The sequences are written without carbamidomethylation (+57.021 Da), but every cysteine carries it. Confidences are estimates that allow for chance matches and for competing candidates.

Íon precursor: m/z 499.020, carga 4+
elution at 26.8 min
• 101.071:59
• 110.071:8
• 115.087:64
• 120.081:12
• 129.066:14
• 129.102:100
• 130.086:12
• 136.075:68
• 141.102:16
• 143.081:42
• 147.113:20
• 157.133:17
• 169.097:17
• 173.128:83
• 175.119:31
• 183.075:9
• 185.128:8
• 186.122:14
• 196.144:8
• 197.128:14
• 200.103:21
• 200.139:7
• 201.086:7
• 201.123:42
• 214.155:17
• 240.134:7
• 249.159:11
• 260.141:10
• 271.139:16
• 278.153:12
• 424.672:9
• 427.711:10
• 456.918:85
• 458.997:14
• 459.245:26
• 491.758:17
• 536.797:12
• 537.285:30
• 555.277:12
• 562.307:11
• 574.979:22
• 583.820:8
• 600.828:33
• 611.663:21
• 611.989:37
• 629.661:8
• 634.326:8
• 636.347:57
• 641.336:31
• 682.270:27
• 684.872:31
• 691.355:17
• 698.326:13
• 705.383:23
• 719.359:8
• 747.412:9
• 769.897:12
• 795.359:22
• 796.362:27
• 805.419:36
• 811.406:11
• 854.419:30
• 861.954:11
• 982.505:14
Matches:
  AAQIAEKDAIKYEQMKR	almost certain, 99%
Share of listed intensity explained: 36%; Bonds covered: 12 of 16; Protein's organism: Homo sapiens; Observed mass: 1992.051 Da
Fragment ions: 101.071 is immonium Q, 115.087 is a2, 136.075 is immonium Y, 143.081 is b2, 175.119 is y1, 271.139 is b3, 427.711 is y6++, 491.758 is y7++, 537.285 is y13+++, 562.307 is y4, 574.979 is y14+++, 583.820 is y9++, 641.336 is y10++, 691.355 is y5, 705.383 is y11++, 769.897 is y12++, 805.419 is y13++, 854.419 is y6, 861.954 is y14++, 982.505 is y7

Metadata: Sample from Homo sapiens. Proteolysis: trypsin. Ions fragmented via HCD.